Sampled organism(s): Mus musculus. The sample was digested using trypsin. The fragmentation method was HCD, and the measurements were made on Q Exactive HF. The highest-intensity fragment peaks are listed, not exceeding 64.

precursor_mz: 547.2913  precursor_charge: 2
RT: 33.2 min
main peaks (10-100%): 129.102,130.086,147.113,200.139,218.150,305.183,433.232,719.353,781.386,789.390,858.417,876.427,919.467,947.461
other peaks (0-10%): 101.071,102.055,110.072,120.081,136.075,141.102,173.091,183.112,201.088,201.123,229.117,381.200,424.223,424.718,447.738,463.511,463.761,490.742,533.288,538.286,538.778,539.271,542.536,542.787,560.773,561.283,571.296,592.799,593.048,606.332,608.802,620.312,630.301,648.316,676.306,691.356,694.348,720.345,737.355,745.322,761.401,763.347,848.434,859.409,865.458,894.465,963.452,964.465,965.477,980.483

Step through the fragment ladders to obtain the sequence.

Since the precursor at m/z 547.2913 has charge 2+, its neutral mass is 1092.568 Da.

Reading from the C-terminal end, the y series starts at water plus a proton (19.018):
y1 147.113: +128.095 = K
y2 218.150: +71.037 = A
y3 305.183: +87.033 = S
y 865.458: +560.275 = a gap, not read here
y 980.483: +115.025 = D
From the last y ion to the intact peptide (MH+): 113.09 = L/I

Start at 1.007 (a proton) and follow the b series from the N-terminus:
b2 229.117: +228.110 = a gap, perhaps D + L/I, or E + V, or M + P
b 676.306: +447.189 = a gap, not read here
b 789.390: +113.084 = L/I
b 876.427: +87.037 = S
b 947.461: +71.034 = A
Interval from the last b ion to the full peptide (MH+ less H2O): 128.10 = K

Putting the steps together: LD{447.189}LSAK. This is not a full sequence. L = Leu or Ile.

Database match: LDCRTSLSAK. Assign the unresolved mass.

447.189 = CRTS (calculated 447.190)
The whole peptide comes to 1092.560 Da, against 1092.568 measured.

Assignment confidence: 90%
Peak assignments: 433.232 [y8++], 129.102 [y1-H2O], 147.113 [y1], 130.086 [y1-NH3], 919.467 [a9], 876.427 [b8], 218.150 [y2], 947.461 [b9], 200.139 [y2-H2O], 789.390 [b7], 305.183 [y3], 858.417 [b8-H2O], 538.286 [p-H2O++], 848.434 [y8-NH3], 761.401 [a7], 648.316 [a6], 676.306 [b6], 201.123 [a2], 980.483 [y9], 424.223 [y8-H2O++], 538.778 [p-NH3++], 490.742 [y9++], 424.718 [y8-NH3++], 859.409 [b8-NH3], 865.458 [y8], 229.117 [b2], 963.452 [y9-NH3]